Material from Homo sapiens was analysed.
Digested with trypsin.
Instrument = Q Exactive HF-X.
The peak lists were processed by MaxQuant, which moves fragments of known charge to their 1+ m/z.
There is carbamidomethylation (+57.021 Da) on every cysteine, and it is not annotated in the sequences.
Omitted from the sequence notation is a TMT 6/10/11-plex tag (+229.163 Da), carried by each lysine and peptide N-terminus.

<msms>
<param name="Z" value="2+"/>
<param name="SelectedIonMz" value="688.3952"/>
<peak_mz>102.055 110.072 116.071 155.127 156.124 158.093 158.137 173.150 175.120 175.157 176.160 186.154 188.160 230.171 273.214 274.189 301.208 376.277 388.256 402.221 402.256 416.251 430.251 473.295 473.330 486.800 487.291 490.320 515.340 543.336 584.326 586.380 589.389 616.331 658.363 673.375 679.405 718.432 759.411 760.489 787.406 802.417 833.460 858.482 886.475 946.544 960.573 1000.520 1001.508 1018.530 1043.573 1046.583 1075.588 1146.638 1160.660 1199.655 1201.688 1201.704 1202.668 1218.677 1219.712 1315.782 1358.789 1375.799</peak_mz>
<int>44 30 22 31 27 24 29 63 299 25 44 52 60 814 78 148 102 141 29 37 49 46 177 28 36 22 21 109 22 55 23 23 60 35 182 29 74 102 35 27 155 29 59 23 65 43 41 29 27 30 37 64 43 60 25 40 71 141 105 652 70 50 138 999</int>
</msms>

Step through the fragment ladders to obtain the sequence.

The neutral mass of the precursor (m/z 688.3952, 2+) is 1374.776 Da.

With water plus a proton (19.018) as the starting point, the y ladder from the C-terminus reads:
y1 376.277: +357.259 = K(+229.16)
y2 490.320: +114.043 = N
y3 589.389: +99.069 = V
y4 718.432: +129.043 = E
y5 833.460: +115.028 = D
y6 946.544: +113.084 = L/I
y7 1075.588: +129.044 = E
Subtract the last y ion from the whole peptide (MH+): 300.20 = A with the terminal +229.16

Start at 1.007 (a proton) and follow the b series from the N-terminus:
b1 301.208: +300.201 = A with the terminal +229.16
b2 430.251: +129.043 = E
b3 543.336: +113.085 = L/I
b4 658.363: +115.027 = D
b5 787.406: +129.043 = E
b6 886.475: +99.069 = V
b7 1000.520: +114.045 = N
How far from the last b ion to MH+ minus water? 357.25 = K(+229.16)

Spectrum assigned to AELDEVNK (calc. 1374.776 Da). Caveat: nothing in these steps tells L from I.

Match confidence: very strong
Peaks accounted for: imm(E) (102.055), tag ion (230.171), a1 (273.214), b1 (301.208), y1 (376.277), a2 (402.256), b2 (430.251), y2-NH3 (473.295), y2 (490.320), a3 (515.340), b3 (543.336), y3 (589.389), b4 (658.363), y4 (718.432), a5 (759.411), b5 (787.406), y5 (833.460), a6 (858.482), b6 (886.475), y6 (946.544), b7 (1000.520), y7 (1075.588)